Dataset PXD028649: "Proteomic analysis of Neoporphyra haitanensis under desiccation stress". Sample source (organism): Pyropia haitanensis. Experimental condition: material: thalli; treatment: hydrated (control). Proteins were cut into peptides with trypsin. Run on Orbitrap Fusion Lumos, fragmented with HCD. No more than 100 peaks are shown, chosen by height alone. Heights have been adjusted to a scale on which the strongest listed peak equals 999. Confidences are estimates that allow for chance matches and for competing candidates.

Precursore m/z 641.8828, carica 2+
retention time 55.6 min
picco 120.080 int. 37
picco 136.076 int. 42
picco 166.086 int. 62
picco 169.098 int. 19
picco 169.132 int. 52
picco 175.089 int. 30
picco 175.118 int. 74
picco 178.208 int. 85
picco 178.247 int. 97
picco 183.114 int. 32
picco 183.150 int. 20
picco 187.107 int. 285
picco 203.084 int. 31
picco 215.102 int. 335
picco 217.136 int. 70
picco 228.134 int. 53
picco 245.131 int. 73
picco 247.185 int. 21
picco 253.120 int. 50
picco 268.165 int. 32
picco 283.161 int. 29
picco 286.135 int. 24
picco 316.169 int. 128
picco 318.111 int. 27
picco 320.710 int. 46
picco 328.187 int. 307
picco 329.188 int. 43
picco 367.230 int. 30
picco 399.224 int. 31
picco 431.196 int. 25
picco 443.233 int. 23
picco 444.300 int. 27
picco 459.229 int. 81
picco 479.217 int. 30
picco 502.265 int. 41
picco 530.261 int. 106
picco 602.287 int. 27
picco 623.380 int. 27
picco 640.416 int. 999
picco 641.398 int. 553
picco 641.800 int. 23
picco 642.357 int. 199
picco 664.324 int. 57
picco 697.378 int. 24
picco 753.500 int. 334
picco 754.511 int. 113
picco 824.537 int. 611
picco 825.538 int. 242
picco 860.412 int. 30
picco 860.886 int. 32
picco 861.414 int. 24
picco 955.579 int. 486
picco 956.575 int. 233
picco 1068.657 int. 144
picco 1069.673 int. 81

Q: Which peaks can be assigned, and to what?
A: 175.118 [y1]; 444.300 [y4]; 320.710 [y6++]; 753.500 [y7]; 824.537 [y8]; 955.579 [y9]; 1068.657 [y10]; 215.102 [b2]; 328.187 [b3]; 459.229 [b4]; 530.261 [b5]; 623.380 [y6-NH3]; 187.107 [a2]; 175.089 [internal-MA-CO]; 203.084 [internal-MA]; 217.136 [internal-LM-CO]; 245.131 [internal-LM]; 268.165 [internal-PVA]; 316.169 [internal-LMA]; 329.188 [b3 isotope]; 825.538 [y8 isotope]; 956.575 [y9 isotope]

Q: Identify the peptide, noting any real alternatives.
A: DVLMALPVAVVR (prob. 99%)

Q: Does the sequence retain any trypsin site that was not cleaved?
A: None present.